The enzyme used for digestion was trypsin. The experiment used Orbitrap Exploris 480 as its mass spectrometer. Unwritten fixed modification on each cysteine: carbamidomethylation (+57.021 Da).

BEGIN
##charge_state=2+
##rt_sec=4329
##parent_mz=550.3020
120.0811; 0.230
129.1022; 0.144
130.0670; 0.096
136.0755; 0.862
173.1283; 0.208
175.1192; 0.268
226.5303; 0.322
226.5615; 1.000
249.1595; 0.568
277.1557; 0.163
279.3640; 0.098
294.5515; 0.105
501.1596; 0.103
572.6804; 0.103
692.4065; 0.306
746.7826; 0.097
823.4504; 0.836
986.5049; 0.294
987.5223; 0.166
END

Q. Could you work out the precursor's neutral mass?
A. Take the m/z, subtract 1.00728, multiply what remains by 2, and you get 1098.589 Da.

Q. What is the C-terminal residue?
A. Arginine (R)

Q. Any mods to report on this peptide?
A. Nope.

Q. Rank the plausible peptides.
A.
  LYMYQLLR - 0.99

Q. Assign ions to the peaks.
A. 136.0755 = Imm-Y, 823.4504 = y6, 249.1595 = a2, 692.4065 = y5, 986.5049 = y7, 175.1192 = y1, 277.1557 = b2